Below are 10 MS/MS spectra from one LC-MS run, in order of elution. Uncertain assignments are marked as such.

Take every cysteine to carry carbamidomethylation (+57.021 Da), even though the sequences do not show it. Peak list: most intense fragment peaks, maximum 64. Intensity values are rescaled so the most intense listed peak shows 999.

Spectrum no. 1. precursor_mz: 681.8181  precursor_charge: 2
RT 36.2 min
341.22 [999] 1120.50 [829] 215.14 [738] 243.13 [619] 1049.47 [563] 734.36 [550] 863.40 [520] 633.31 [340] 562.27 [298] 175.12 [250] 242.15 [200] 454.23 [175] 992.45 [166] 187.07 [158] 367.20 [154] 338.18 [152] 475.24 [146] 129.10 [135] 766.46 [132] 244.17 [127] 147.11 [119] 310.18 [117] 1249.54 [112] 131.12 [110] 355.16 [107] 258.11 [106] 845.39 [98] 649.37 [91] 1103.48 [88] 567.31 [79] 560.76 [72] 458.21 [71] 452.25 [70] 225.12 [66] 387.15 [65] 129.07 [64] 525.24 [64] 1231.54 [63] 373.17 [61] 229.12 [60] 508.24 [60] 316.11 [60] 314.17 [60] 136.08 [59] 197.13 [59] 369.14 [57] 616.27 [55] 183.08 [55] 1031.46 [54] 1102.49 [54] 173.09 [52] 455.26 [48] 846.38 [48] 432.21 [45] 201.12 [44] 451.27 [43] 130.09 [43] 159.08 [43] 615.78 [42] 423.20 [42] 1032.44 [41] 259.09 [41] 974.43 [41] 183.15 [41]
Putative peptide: LQ[+0.9840]AGEETASHYR
P(correct): 99%
Modifications: deamidation on Q2
Stretches of unproven order: none
Peak identities: 175.12: y1, 338.18: y2, 475.24: y3, 562.27: y4, 633.31: y5, 734.36: y6, 863.40: y7, 432.21: y7^2, 992.45: y8, 1049.47: y9, 525.24: y9^2, 1120.50: y10, 560.76: y10^2, 1249.54: y11, 243.13: b2, 314.17: b3, 458.21: y3-NH3, 845.39: y7-H2O, 846.38: y7-NH3, 423.20: y7-H2O^2, 974.43: y8-H2O, 1031.46: y9-H2O, 1032.44: y9-NH3, 1102.49: y10-H2O, 1103.48: y10-NH3, 1231.54: y11-H2O, 225.12: b2-H2O, 215.14: a2, 129.07: int. AG, 159.08: int. AS, 173.09: int. TA, 187.07: int. GE, 258.11: int. Q[+0.9840]AG, 259.09: int. EE, 316.11: int. GEE, 387.15: int. Q[+0.9840]AGE, 136.08: Y immonium

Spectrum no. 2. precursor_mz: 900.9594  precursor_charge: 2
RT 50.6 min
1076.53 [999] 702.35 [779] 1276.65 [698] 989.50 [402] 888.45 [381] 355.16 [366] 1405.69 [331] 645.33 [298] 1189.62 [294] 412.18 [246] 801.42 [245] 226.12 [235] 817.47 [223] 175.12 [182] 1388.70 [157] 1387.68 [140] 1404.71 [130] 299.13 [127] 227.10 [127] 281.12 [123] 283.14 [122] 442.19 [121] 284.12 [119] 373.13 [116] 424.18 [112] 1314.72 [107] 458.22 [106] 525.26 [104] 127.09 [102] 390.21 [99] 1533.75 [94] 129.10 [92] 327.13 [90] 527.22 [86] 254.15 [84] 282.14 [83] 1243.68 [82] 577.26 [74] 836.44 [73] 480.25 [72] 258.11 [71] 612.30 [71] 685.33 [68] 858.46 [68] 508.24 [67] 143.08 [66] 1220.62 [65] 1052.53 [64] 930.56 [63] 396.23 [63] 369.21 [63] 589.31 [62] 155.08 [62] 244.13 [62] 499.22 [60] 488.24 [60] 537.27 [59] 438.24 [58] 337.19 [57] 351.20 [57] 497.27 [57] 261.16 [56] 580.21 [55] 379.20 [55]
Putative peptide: IGPQQ[+0.9840]SISTSVGPSASQR
P(correct): 90%
Alternatives: IGPQ[+0.9840]QSISTSVGPSASQR (prob. 10%)
Modifications: deamidation on Q5
Stretches of unproven order: I1-P3, P13-A15, S16-Q17
Peak identities for the first candidate: 175.12: y1, 390.21: y3, 645.33: y6, 702.35: y7, 801.42: y8, 888.45: y9, 989.50: y10, 1076.53: y11, 1189.62: y12, 1276.65: y13, 1405.69: y14, 1533.75: y15, 396.23: b4, 525.26: b5, 612.30: b6, 685.33: y7-NH3, 1387.68: y14-H2O, 379.20: b4-NH3, 508.24: b5-NH3, 497.27: a5, 127.09: int. GP-CO, 155.08: int. GP, 226.12: int. PQ, 244.13: int. SVG, 254.15: int. VGP, 258.11: int. QQ[+0.9840], 283.14: int. GPQ, 355.16: int. PQQ[+0.9840], 412.18: int. GPQQ[+0.9840], 442.19: int. PQQ[+0.9840]S, 458.22: int. QQ[+0.9840]SI, 1388.70: y14-H2O 13C

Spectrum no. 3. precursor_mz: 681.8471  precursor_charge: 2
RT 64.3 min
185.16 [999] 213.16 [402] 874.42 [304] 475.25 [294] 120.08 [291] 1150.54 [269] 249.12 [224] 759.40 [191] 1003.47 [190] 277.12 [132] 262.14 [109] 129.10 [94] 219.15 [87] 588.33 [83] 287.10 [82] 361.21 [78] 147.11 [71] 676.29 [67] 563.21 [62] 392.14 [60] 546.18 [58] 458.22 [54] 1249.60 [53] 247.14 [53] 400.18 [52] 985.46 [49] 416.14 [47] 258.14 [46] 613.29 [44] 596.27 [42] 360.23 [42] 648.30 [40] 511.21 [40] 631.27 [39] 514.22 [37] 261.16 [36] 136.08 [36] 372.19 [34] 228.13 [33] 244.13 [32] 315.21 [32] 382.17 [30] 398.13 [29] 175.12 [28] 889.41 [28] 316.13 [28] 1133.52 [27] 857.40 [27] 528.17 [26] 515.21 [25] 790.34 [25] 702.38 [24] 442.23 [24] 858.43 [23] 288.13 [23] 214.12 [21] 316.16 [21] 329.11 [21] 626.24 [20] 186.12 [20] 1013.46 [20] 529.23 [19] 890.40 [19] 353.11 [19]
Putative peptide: IVFEDGNINVN[+0.9840]K
P(correct): 98%
Modifications: deamidation on N11
Stretches of unproven order: none
Peak identities: 147.11: y1, 262.14: y2, 361.21: y3, 475.25: y4, 588.33: y5, 702.38: y6, 759.40: y7, 874.42: y8, 1003.47: y9, 1150.54: y10, 1249.60: y11, 213.16: b2, 360.23: b3, 129.10: y1-H2O, 244.13: y2-H2O, 458.22: y4-NH3, 857.40: y8-NH3, 1133.52: y10-NH3, 985.46: b9-NH3, 185.16: a2, 186.12: int. NV-CO, 214.12: int. NV, 219.15: int. VF-CO, 228.13: int. NI, 247.14: int. VF, 249.12: int. FE-CO, 277.12: int. FE, 287.10: int. DGN, 392.14: int. FED, 400.18: int. DGNI, 416.14: int. EDGN, 442.23: int. INVN[+0.9840], 120.08: F immonium

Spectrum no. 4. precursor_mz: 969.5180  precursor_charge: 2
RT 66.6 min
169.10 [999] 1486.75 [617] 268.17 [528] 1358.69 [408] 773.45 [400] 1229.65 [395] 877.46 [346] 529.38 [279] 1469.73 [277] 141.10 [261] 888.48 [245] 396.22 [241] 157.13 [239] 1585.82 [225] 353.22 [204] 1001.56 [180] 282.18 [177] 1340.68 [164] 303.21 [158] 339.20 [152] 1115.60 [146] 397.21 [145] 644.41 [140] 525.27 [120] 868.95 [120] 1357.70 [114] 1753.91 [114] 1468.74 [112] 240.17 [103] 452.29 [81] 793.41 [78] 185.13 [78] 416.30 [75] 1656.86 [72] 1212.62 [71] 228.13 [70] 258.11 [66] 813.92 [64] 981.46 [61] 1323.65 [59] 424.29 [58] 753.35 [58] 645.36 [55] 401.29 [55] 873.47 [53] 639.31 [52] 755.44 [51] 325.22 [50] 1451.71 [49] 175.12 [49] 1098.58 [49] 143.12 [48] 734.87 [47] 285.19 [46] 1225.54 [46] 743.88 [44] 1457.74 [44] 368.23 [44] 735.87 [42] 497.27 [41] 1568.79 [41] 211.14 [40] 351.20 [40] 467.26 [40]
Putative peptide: ALPAVQQ[+0.9840]NNLDEDLIRK
P(correct): 75%
Alternatives: ALPAVQ[+0.9840]QNNLDEDLIRK (prob. 20%)
Peak identities for the first candidate: 303.21: y2, 416.30: y3, 529.38: y4, 644.41: y5, 773.45: y6, 888.48: y7, 1001.56: y8, 1115.60: y9, 1229.65: y10, 1358.69: y11, 1486.75: y12, 743.88: y12^2, 1585.82: y13, 793.41: y13^2, 1656.86: y14, 1753.91: y15, 877.46: y15^2, 185.13: b2, 282.18: b3, 353.22: b4, 452.29: b5, 755.44: y6-H2O, 1098.58: y9-NH3, 1212.62: y10-NH3, 1340.68: y11-H2O, 1468.74: y12-H2O, 1469.73: y12-NH3, 734.87: y12-H2O^2, 1568.79: y13-NH3, 868.95: y15-NH3^2, 157.13: a2, 325.22: a4, 424.29: a5, 141.10: int. PA-CO, 169.10: int. PA, 211.14: int. LP, 228.13: int. VQ, 258.11: int. QQ[+0.9840], 268.17: int. PAV, 396.22: int. PAVQ, 525.27: int. PAVQQ[+0.9840], 639.31: int. PAVQQ[+0.9840]N

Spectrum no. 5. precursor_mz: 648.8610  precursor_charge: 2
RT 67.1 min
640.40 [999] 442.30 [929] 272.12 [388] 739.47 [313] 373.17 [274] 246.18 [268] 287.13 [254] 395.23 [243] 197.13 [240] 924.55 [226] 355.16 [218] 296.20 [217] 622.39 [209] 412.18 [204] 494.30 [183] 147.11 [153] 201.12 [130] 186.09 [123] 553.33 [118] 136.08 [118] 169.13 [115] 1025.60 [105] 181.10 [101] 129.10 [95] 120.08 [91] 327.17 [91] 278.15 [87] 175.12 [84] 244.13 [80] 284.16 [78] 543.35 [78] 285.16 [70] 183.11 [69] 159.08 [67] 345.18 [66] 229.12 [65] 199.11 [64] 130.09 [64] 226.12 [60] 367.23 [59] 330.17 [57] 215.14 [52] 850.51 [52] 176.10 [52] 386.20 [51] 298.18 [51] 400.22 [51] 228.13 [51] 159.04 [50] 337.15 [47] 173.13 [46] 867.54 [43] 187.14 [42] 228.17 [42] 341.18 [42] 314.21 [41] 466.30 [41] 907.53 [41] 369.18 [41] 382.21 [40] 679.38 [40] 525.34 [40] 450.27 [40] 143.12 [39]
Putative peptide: [+43.0058]-DLTGQVPTPVVK
P(correct): 99%
Modifications: carbamylation on the N-terminus
Stretches of unproven order: G4-Q5, P9-V10
Peak identities: 147.11: y1, 246.18: y2, 442.30: y4, 543.35: y5, 640.40: y6, 739.47: y7, 924.55: y9, 1025.60: y10, 159.04: b1, 272.12: b2, 373.17: b3, 129.10: y1-H2O, 130.09: y1-NH3, 228.17: y2-H2O, 525.34: y5-H2O, 622.39: y6-H2O, 850.51: y8-NH3, 907.53: y9-NH3, 355.16: b3-H2O, 412.18: b4-H2O, 244.13: a2, 345.18: a3, 159.08: int. TG, 169.13: int. VP-CO, 181.10: int. PT-H2O, 186.09: int. GQ, 187.14: int. LT-CO, 197.13: int. VP, 199.11: int. PT, 215.14: int. LT, 228.13: int. QV, 285.16: int. GQV, 287.13: int. TGQ, 296.20: int. PVV, 298.18: int. VPT, 382.21: int. GQVP, 386.20: int. TGQV, 395.23: int. VPTP, 400.22: int. LTGQ, 494.30: int. PTPVV

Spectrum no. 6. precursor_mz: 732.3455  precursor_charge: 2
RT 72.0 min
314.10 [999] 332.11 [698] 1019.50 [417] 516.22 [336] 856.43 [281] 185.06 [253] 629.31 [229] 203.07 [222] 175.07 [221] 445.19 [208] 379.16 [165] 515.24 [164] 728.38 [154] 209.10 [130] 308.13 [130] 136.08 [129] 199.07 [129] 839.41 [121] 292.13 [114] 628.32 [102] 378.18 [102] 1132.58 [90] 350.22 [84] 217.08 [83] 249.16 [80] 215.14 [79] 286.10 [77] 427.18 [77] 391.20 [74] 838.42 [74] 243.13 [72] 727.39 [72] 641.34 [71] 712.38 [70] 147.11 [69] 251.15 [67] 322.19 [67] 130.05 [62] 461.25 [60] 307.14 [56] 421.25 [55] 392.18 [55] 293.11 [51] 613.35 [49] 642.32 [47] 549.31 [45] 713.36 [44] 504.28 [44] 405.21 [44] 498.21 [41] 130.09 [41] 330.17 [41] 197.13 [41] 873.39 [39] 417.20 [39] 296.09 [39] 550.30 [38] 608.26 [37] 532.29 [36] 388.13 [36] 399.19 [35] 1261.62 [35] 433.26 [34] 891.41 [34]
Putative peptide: DSELYQ[+0.9840]VLHACK
P(correct): 99%
Modifications: deamidation on Q6
Stretches of unproven order: D1-S2
Peak identities: 147.11: y1, 307.14: y2, 378.18: y3, 515.24: y4, 628.32: y5, 727.39: y6, 856.43: y7, 1019.50: y8, 1132.58: y9, 1261.62: y10, 203.07: b2, 332.11: b3, 445.19: b4, 608.26: b5, 130.09: y1-NH3, 498.21: y4-NH3, 839.41: y7-NH3, 185.06: b2-H2O, 314.10: b3-H2O, 427.18: b4-H2O, 175.07: a2, 417.20: a4, 199.07: int. SE-H2O, 209.10: int. HA, 215.14: int. EL-CO, 217.08: int. SE, 243.13: int. EL, 251.15: int. LH, 293.11: int. YQ[+0.9840], 322.19: int. LHA, 330.17: int. SEL, 350.22: int. VLH, 392.18: int. YQ[+0.9840]V, 421.25: int. VLHA, 136.08: Y immonium

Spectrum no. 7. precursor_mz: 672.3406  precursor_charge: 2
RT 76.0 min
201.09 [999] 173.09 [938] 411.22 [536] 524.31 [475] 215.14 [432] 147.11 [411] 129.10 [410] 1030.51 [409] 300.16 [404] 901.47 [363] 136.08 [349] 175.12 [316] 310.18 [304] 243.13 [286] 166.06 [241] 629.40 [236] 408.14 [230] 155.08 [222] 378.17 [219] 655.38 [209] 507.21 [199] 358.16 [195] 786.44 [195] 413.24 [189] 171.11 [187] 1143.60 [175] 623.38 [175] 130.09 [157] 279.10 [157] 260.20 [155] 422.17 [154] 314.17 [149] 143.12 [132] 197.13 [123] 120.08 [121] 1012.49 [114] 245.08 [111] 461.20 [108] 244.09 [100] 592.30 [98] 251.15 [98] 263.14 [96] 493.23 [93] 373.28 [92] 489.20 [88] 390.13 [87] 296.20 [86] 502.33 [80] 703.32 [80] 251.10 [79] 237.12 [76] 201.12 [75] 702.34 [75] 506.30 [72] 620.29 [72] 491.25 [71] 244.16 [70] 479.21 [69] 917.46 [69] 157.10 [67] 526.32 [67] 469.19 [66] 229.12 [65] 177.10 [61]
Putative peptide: AEIEN[+0.9840]YVLTYK
P(correct): 99%
Modifications: deamidation on N5
Stretches of unproven order: A1-E2
Peak identities: 147.11: y1, 310.18: y2, 411.22: y3, 524.31: y4, 623.38: y5, 786.44: y6, 901.47: y7, 1030.51: y8, 1143.60: y9, 201.09: b2, 314.17: b3, 129.10: y1-H2O, 130.09: y1-NH3, 506.30: y4-H2O, 1012.49: y8-H2O, 173.09: a2, 197.13: int. LT-H2O, 215.14: int. LT, 243.13: int. EI, 245.08: int. EN[+0.9840], 251.10: int. N[+0.9840]Y-CO, 263.14: int. YV, 279.10: int. N[+0.9840]Y, 358.16: int. IEN[+0.9840], 378.17: int. N[+0.9840]YV, 390.13: int. EN[+0.9840]Y-H2O, 408.14: int. EN[+0.9840]Y, 491.25: int. N[+0.9840]YVL, 507.21: int. EN[+0.9840]YV, 136.08: Y immonium

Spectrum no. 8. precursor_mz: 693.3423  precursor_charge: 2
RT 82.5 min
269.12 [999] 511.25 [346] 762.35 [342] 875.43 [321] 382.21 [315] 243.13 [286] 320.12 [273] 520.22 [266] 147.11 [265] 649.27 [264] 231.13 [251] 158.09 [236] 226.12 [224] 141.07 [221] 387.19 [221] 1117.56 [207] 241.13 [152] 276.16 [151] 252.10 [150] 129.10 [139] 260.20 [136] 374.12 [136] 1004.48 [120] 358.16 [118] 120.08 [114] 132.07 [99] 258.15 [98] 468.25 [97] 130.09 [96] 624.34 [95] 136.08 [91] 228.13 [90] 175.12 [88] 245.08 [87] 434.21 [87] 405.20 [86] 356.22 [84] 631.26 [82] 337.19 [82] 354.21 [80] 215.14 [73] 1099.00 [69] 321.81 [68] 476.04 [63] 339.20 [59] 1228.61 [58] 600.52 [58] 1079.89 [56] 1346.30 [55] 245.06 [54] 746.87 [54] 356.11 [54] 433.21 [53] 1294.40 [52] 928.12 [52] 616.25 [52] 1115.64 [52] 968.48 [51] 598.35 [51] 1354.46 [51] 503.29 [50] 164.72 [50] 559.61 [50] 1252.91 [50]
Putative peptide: [+43.0058]-PQLELIEDEEK
P(correct): 99%
Modifications: carbamylation on the N-terminus
Stretches of unproven order: none
Peak identities: 147.11: y1, 276.16: y2, 405.20: y3, 520.22: y4, 649.27: y5, 762.35: y6, 875.43: y7, 1004.48: y8, 1117.56: y9, 141.07: b1, 269.12: b2, 382.21: b3, 511.25: b4, 624.34: b5, 129.10: y1-H2O, 130.09: y1-NH3, 258.15: y2-H2O, 387.19: y3-H2O, 631.26: y5-H2O, 252.10: b2-NH3, 241.13: a2, 354.21: a3, 215.14: int. LE-CO, 243.13: int. LE, 245.08: int. ED, 356.11: int. EDE-H2O, 356.22: int. LEL, 358.16: int. IED, 374.12: int. EDE

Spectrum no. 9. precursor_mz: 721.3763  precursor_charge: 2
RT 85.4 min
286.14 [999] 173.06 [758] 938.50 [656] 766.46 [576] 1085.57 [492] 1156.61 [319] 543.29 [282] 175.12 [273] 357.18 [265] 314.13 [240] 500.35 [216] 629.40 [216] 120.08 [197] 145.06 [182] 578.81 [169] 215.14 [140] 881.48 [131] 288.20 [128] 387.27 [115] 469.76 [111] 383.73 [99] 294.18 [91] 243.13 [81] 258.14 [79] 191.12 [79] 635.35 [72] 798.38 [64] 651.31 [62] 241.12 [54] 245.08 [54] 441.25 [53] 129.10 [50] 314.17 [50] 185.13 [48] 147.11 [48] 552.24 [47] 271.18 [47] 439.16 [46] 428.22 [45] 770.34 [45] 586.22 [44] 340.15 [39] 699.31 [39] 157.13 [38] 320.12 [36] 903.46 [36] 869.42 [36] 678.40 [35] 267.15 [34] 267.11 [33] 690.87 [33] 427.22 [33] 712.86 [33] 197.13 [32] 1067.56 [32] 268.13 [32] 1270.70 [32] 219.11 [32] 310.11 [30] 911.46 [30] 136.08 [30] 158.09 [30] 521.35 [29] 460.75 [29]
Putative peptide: [+43.0058]-ELAFGDHELVIR
P(correct): 99%
Modifications: carbamylation on the N-terminus
Stretches of unproven order: none
Peak identities: 175.12: y1, 288.20: y2, 387.27: y3, 500.35: y4, 629.40: y5, 766.46: y6, 383.73: y6^2, 881.48: y7, 441.25: y7^2, 938.50: y8, 469.76: y8^2, 1085.57: y9, 543.29: y9^2, 1156.61: y10, 578.81: y10^2, 635.35: y11^2, 173.06: b1, 286.14: b2, 357.18: b3, 158.09: y1-NH3, 271.18: y2-NH3, 460.75: y8-H2O^2, 1067.56: y9-H2O, 268.13: b2-H2O, 145.06: a1, 258.14: a2, 712.86: p-NH3^2, 157.13: int. LA-CO, 185.13: int. LA, 191.12: int. AF-CO, 215.14: int. EL-CO, 219.11: int. AF, 243.13: int. EL, 267.11: int. HE, 310.11: int. GDH, 320.12: int. FGD, 439.16: int. GDHE, 120.08: F immonium

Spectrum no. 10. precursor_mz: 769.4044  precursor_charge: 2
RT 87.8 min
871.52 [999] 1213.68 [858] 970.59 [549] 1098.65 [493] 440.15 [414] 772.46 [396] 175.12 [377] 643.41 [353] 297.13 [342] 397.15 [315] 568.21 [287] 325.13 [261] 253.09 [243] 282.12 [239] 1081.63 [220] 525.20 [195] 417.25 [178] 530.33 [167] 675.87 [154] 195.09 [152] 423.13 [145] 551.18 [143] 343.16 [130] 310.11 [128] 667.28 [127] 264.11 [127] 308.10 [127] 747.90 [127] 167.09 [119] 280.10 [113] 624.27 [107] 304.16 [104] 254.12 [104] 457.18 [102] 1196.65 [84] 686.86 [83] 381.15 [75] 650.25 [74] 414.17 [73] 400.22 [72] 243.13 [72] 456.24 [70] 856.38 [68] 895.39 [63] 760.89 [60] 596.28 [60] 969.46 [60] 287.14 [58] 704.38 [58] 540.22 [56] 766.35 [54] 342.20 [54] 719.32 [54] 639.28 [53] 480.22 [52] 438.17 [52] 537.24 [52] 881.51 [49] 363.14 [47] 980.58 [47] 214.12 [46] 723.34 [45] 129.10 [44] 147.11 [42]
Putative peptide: [+43.0058]-SGHDQVVELLLER
P(correct): 99%
Modifications: carbamylation on the N-terminus
Stretches of unproven order: none
Peak identities: 175.12: y1, 304.16: y2, 417.25: y3, 530.33: y4, 643.41: y5, 772.46: y6, 871.52: y7, 970.59: y8, 1098.65: y9, 1213.68: y10, 675.87: y11^2, 704.38: y12^2, 325.13: b3, 440.15: b4, 568.21: b5, 667.28: b6, 766.35: b7, 895.39: b8, 287.14: y2-NH3, 400.22: y3-NH3, 1081.63: y9-NH3, 1196.65: y10-NH3, 551.18: b5-NH3, 650.25: b6-NH3, 297.13: a3, 540.22: a5, 639.28: a6, 760.89: p-NH3^2, 167.09: int. GH-CO, 195.09: int. GH, 243.13: int. EL, 253.09: int. HD, 310.11: int. GHD, 342.20: int. VEL, 343.16: int. DQV, 381.15: int. HDQ, 438.17: int. GHDQ, 456.24: int. QVVE, 480.22: int. HDQV

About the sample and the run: Origin (species): Homo sapiens. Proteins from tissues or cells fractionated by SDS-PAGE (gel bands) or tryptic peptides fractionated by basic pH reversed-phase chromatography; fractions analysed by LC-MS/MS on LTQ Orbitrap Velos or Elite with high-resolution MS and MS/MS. Sample conditions: clinical group: histologically normal; time: fetal; material: brain; extract: basic reversed-phase peptide fractionation; method: basic reversed-phase fractionation, LTQ Orbitrap Elite; fraction: 05. Protease used: trypsin. Method used for fragmentation: HCD.